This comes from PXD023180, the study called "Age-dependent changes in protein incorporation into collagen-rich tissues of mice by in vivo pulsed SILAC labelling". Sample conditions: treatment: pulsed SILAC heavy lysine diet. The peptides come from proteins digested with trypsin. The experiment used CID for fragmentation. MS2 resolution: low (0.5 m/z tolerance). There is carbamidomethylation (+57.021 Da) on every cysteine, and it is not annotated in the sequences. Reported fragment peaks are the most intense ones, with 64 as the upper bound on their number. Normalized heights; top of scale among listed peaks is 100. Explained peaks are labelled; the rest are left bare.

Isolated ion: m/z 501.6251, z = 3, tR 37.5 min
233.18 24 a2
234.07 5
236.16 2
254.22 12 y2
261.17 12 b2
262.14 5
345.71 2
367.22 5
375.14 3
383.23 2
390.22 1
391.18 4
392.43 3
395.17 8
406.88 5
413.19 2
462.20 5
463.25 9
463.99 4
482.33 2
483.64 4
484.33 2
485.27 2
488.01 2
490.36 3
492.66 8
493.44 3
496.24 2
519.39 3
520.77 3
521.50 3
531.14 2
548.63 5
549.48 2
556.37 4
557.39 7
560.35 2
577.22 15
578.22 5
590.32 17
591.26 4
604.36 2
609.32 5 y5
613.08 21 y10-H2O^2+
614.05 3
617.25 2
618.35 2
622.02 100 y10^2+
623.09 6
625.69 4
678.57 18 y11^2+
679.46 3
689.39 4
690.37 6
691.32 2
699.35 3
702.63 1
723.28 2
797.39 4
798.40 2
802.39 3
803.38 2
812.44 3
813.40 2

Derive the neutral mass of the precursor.
In daltons, 1501.853, from (m/z − 1.00728) × 3.

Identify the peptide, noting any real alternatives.
FLEQQNK[Label:13C(6)]LLETK[Label:13C(6)] [0.99]

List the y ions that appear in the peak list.
y2, y5, y10 and y11.

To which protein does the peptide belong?
Keratin, type II cuticular Hb1 (Krt81, Q9ERE2), residues 126 to 137; the same sequence is also encoded elsewhere (other genes: 5).

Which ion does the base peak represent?
The signal at m/z 622.02 is annotated y10^2+: the last 10 residues (EQQNKLLETK), charge 2+.

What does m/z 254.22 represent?
Ion y2 is the peak at m/z 254.22: the last 2 residues (TK), charge 1+.